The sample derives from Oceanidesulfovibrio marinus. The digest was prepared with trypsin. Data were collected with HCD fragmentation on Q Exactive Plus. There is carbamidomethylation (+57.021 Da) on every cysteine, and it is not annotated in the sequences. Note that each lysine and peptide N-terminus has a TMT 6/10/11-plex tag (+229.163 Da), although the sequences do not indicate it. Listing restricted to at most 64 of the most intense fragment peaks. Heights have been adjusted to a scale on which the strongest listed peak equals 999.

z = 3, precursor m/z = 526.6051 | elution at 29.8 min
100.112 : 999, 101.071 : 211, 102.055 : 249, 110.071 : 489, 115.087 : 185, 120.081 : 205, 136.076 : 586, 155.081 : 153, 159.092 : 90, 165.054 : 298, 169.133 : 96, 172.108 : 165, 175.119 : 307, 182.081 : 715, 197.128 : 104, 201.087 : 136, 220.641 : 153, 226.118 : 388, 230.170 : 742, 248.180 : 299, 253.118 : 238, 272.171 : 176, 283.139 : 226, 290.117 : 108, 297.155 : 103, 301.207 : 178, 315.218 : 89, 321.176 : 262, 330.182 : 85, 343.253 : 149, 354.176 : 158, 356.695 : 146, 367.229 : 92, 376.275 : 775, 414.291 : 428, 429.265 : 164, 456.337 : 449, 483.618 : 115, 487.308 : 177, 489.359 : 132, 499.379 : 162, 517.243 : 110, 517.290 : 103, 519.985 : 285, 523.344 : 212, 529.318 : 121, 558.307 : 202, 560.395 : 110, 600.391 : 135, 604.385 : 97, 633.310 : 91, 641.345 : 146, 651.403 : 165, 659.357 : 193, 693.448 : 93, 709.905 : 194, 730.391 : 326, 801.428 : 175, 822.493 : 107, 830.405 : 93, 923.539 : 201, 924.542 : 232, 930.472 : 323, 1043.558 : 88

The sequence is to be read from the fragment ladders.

The neutral mass of the precursor (m/z 526.6051, 3+) is 1576.793 Da.

We read the b series from the N-terminus, starting from a proton (1.007):
b1 301.207: +300.200 = A with the terminal +229.16
b2 429.265: +128.058 = Q
b3 558.307: +129.042 = E
b4 659.357: +101.050 = T
b5 730.391: +71.034 = A
b6 801.428: +71.037 = A
b7 930.472: +129.044 = E
b8 1043.558: +113.086 = L/I
Step from the last b ion to MH+ less water: 516.23 = a gap, left open

Together the steps give AQETAAEL<516.23>, with each open stretch written as its mass. I and L are not distinguished.

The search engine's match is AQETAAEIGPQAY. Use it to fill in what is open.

516.23: GPQAY, 516.233 by calculation
The peptide's calculated mass is 1576.794 Da.

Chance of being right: 0.99
Annotated peaks: {"101.071": "imm Q", "102.055": "imm E", "136.076": "imm Y", "182.081": "y1", "230.170": "whole tag", "253.118": "y2", "283.139": "internal GPQ", "297.155": "internal PQA", "301.207": "b1", "354.176": "internal GPQA", "429.265": "b2", "558.307": "b3", "641.345": "b4-H2O", "659.357": "b4", "730.391": "b5", "801.428": "b6", "830.405": "y8-H2O", "930.472": "b7", "1043.558": "b8"}